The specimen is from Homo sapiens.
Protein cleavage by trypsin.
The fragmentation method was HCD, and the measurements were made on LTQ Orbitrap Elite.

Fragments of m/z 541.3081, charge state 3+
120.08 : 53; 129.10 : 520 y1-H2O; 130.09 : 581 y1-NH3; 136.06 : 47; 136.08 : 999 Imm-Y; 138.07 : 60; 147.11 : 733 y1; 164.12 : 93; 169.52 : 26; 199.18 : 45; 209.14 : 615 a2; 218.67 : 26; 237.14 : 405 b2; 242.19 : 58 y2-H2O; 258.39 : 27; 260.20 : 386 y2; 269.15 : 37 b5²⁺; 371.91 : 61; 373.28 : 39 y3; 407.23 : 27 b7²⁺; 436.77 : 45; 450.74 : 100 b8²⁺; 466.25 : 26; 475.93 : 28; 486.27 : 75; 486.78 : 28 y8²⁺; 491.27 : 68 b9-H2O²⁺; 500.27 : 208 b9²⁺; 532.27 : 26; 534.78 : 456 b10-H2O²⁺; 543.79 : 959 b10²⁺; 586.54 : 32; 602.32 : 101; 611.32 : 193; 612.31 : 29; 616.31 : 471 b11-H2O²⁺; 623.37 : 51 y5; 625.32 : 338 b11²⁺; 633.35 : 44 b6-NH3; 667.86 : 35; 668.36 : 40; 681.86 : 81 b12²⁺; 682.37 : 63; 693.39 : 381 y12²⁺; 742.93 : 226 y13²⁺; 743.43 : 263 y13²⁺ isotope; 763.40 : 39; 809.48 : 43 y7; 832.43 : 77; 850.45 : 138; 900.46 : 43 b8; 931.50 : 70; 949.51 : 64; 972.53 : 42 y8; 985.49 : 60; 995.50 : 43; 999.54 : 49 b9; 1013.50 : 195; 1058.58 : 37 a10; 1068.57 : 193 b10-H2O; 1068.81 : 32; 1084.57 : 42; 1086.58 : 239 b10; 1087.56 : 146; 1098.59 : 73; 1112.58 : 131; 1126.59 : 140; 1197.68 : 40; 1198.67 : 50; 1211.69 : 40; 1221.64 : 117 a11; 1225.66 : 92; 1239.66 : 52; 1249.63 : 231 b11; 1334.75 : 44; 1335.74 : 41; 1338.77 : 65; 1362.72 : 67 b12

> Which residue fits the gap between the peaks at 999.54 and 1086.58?
The gap amounts to 87.04; the matching residue is serine (S) at residue mass 87.03.

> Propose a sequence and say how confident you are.
#1 HVGSRLYSVSYLLK (confidence 99%)

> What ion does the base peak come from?
It is Imm-Y at m/z 136.08: the immonium ion of tyrosine.

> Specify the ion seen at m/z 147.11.
m/z 147.11 is due to y1, that is, the last residue (K), charge 1+.

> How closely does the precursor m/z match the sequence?
The deviation from the calculated m/z of 541.3069 is +2.3 ppm.